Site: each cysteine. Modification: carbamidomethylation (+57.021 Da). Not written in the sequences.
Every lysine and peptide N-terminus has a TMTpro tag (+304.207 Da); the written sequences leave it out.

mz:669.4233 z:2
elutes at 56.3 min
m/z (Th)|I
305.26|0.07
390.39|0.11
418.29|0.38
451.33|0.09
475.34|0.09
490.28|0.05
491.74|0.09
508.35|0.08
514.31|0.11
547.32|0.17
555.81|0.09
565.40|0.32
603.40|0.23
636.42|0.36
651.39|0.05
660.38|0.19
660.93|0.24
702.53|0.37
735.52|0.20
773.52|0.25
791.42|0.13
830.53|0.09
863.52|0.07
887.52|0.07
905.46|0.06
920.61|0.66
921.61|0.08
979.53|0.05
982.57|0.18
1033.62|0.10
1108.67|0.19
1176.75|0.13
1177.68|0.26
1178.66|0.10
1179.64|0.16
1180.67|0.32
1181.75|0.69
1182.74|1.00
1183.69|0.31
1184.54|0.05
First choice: IGQVAGGK
How sure: 99%
Mods: only the fixed ones; Elemental formula: C47[13C]14H106N12[15N]4O16; Precursor error: -0.2 ppm; Intensity explained: 47%; Cleavages seen: 7 of 7; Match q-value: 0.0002; From protein: Alpha-1,2-mannosidase (KY5_6162c, A0A291QH95); Location: 343-350; Protein's organism: Streptomyces formicae; Observed mass: 1336.832 Da
Identified fragments: 390.39 [a1], 418.29 [b1], 451.33 [y1], 475.34 [b2], 490.28 [y2-18], 508.35 [y2], 547.32 [y3-18], 565.40 [y3], 603.40 [b3], 636.42 [y4], 660.38 [parent-18(2+)], 702.53 [b4], 735.52 [y5], 773.52 [b5], 830.53 [b6], 863.52 [y6], 887.52 [b7], 920.61 [y7], 921.61 [y7 M+1]

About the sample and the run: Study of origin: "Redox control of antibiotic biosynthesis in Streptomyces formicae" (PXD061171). Sample organism: Streptomyces formicae. The sample: material: whole-cell biomass; medium: SFM agar; time: 5 days growth. The proteins underwent trypsin digestion. Mass spectrometer: Orbitrap Eclipse. Fragmentation method: CID. Fragment masses are of low resolution, good to about 0.5 m/z.